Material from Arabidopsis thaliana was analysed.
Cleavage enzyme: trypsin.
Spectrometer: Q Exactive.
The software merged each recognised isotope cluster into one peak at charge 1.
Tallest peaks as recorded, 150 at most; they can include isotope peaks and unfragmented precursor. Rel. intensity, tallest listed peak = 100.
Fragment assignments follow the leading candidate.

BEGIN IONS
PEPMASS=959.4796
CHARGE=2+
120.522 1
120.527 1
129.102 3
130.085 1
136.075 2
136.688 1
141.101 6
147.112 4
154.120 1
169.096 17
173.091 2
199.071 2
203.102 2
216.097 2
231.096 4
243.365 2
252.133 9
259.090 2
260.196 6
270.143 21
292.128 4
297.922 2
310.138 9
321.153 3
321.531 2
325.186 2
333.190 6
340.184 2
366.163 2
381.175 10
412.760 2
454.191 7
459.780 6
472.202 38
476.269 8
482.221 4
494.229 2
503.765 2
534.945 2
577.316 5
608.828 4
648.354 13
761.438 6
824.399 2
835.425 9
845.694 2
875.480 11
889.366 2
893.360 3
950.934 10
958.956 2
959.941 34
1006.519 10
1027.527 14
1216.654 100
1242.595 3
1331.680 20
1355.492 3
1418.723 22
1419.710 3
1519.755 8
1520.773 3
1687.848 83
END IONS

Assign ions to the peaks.
129.102 is y1-H2O; 130.085 is y1-NH3; 141.101 is int(PA-CO); 147.112 is y1; 169.096 is int(PA); 173.091 is int(AT); 203.102 is a2; 231.096 is b2; 252.133 is int(TPA-H2O); 260.196 is y2; 270.143 is int(TPA); 310.138 is b3-H2O; 381.175 is b4-H2O; 472.202 is int(PATSD); 476.269 is y4; 482.221 is b5-H2O; 503.765 is y9²⁺; 577.316 is y5; 608.828 is y11²⁺; 648.354 is y6; 761.438 is y7; 835.425 is y16-H2O²⁺; 875.480 is y8; 1006.519 is y9; 1216.654 is y11; 1331.680 is y12; 1418.723 is y13; 1519.755 is y14; 1687.848 is y16

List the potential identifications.
ETPATSDPLMNLATSEIK
Conf.: very strong, 99%
Runners-up: nothing close

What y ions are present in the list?
y1, y2, y4, y5, y6, y7, y8, y9, y11, y12, y13, y14 and y16.

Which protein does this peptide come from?
ABC transporter G family member 12 (ABCG12, Q9C8K2), residues 300 to 317 (shared; other genes: 1).

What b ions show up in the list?
b2.